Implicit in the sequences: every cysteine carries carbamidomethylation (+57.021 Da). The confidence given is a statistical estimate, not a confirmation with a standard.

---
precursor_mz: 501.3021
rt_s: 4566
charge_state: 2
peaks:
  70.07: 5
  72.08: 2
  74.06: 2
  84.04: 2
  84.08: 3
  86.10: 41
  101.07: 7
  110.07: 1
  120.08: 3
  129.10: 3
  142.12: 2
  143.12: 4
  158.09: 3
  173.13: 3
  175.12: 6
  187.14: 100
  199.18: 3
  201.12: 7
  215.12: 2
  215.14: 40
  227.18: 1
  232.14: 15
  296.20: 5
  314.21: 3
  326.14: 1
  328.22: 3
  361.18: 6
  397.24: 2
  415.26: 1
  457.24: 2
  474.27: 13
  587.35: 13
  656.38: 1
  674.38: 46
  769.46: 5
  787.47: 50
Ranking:
1. TLLSLIEGR	99%
Mods: none | Theoretical neutral mass: 1000.5917 Da | Error: -2.0 ppm | Explained intensity: 92% | Bonds covered: 7 of 8 | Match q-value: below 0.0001 | Source protein: Annexin (DPMN_157231, A0A9D4EHH8) | Residues: 310-318
Peak annotations: 74.06 a1 | 84.04 Imm-E-H2O | 86.10 Imm-L/I | 158.09 y1-NH3 | 173.13 internal LS-CO | 175.12 y1 | 187.14 a2 | 199.18 internal LL-CO | 201.12 internal LS | 215.12 y2-NH3 | 215.14 b2 | 227.18 internal LL | 232.14 y2 | 296.20 internal LLS-H2O | 314.21 internal LLS | 328.22 b3 | 361.18 y3 | 397.24 b4-H2O | 415.26 b4 | 457.24 y4-NH3 | 474.27 y4 | 587.35 y5 | 656.38 y6-H2O | 674.38 y6 | 769.46 y7-H2O | 787.47 y7

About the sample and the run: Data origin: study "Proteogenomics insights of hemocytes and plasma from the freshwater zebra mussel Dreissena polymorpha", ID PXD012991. Taxonomy: Dreissena polymorpha. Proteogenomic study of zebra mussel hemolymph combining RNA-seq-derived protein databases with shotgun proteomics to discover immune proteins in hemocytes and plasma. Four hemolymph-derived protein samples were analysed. Proteins were cut into peptides with trypsin. The instrument in this experiment was Q Exactive.